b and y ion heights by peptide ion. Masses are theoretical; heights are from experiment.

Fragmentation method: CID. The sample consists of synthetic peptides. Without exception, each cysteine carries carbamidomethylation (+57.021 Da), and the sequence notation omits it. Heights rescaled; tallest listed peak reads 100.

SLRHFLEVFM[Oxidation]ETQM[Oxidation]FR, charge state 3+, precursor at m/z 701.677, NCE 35
247.645, 2 <b4^2>
299.144, 2 <y4^2>
322.187, 13 <y2>
349.668, 2 <y5^2>
357.224, 8 <b3>
377.722, 8 <b6^2>
414.189, 3 <y6^2>
442.243, 52 <b7^2>
469.223, 18 <y3>
487.707, 9 <y7^2>
491.777, 100 <b8^2>
494.283, 11 <b4>
561.241, 36 <y8^2>
565.311, 67 <b9^2>
597.281, 28 <y4>
610.776, 19 <y9^2>
638.829, 64 <b10^2>
641.352, 19 <b5>
675.297, 21 <y10^2>
731.839, 7 <y11^2>
753.874, 18 <b12^2>
754.436, 25 <b6>
805.373, 4 <y12^2>
817.903, 17 <b13^2>
827.372, 45 <y6>
873.903, 7 <y13^2>
883.478, 28 <b7>
891.421, 32 <b14^2>
951.953, 10 <y14^2>
964.955, 46 <b15^2>
974.407, 39 <y7>
982.547, 34 <b8>
1121.475, 20 <y8>
1129.615, 14 <b9>
1220.544, 6 <y9>
1276.651, 2 <b10>
1349.586, 2 <y10>
1405.693, 2 <b11>

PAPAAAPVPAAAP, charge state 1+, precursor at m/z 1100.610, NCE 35
337.187, 3 <b4>
408.224, 7 <b5>
479.261, 5 <b6>
576.314, 6 <b7>
675.382, 8 <b8>
693.393, 15 <y8>
764.430, 9 <y9>
772.435, 9 <b9>
843.472, 29 <b10>
914.509, 100 <b11>
932.520, 32 <y11>

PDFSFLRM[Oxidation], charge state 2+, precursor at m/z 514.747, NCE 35
166.053, 11 <y1>
213.087, 58 <b2>
291.657, 1 <y4^2>
322.154, 22 <y2>
360.155, 31 <b3>
408.707, 4 <y6^2>
432.224, 25 <b7^2>
435.238, 40 <y3>
447.187, 15 <b4>
466.221, 2 <y7^2>
582.307, 47 <y4>
594.256, 9 <b5>
669.339, 66 <y5>
707.340, 10 <b6>
816.407, 100 <y6>
863.441, 31 <b7>
931.434, 24 <y7>

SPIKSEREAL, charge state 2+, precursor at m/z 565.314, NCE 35
185.092, 4 <b2>
298.176, 15 <b3>
399.727, 3 <b7^2>
416.730, 17 <y7^2>
426.271, 9 <b4>
464.248, 15 <b8^2>
473.272, 22 <y8^2>
488.283, 10 <y4>
499.767, 42 <b9^2>
513.303, 5 <b5>
521.798, 25 <y9^2>
617.325, 12 <y5>
642.346, 3 <b6>
704.357, 100 <y6>
798.447, 2 <b7>
832.452, 59 <y7>
927.489, 2 <b8>
945.536, 12 <y8>
998.527, 1 <b9>

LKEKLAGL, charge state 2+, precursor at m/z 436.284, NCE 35
132.102, 2 <y1>
189.123, 6 <y2>
242.186, 18 <b2>
260.160, 3 <y3>
342.226, 3 <b6^2>
370.737, 6 <b7^2>
371.229, 19 <b3>
373.245, 3 <y4>
379.742, 48 <y7^2>
499.324, 4 <b4>
501.340, 11 <y5>
612.408, 16 <b5>
630.382, 100 <y6>
683.445, 9 <b6>
740.466, 5 <b7>
758.477, 8 <y7>

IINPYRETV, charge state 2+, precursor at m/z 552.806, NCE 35
219.134, 1 <y2>
227.175, 30 <b2>
341.218, 36 <b3>
382.701, 6 <y6^2>
438.271, 2 <b4>
439.722, 63 <y7^2>
494.267, 26 <b8^2>
496.264, 5 <y8^2>
504.278, 5 <y4>
667.341, 4 <y5>
757.436, 3 <b6>
764.394, 94 <y6>
878.437, 100 <y7>
886.478, 3 <b7>
987.526, 2 <b8>
991.521, 2 <y8>

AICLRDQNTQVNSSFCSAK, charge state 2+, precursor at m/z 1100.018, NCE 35
345.159, 3 <b3>
458.243, 2 <b4>
465.213, 20 <y4>
612.281, 17 <y5>
614.344, 13 <b5>
650.327, 8 <b11^2>
699.313, 26 <y6>
707.349, 1 <b12^2>
729.371, 100 <b6>
750.865, 3 <b13^2>
786.345, 38 <y7>
793.349, 1 <y14^2>
794.381, 1 <b14^2>
857.430, 21 <b7>
867.915, 4 <b15^2>
871.400, 7 <y15^2>
900.388, 89 <y8>
927.942, 16 <y16^2>
947.930, 3 <b16^2>
971.473, 32 <b8>
991.446, 7 <b17^2>
999.456, 61 <y9>
1007.957, 41 <y17^2>
1026.965, 8 <b18^2>
1064.499, 11 <y18^2>
1072.520, 32 <b9>
1127.515, 15 <y10>
1200.579, 52 <b10>
1228.563, 23 <y11>
1299.647, 88 <b11>
1342.606, 12 <y12>
1413.690, 53 <b12>
1470.664, 40 <y13>
1500.722, 29 <b13>
1585.691, 20 <y14>
1587.754, 19 <b14>
1734.823, 28 <b15>
1741.792, 2 <y15>
1854.876, 2 <y16>
1894.853, 15 <b16>
1981.885, 4 <b17>

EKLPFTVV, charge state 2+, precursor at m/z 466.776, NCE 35
217.155, 27 <y2>
258.145, 2 <b2>
318.202, 17 <y3>
358.703, 2 <b6^2>
371.229, 10 <b3>
408.237, 40 <b7^2>
562.324, 100 <y5>
615.350, 2 <b5>
675.408, 35 <y6>
716.398, 8 <b6>
815.466, 25 <b7>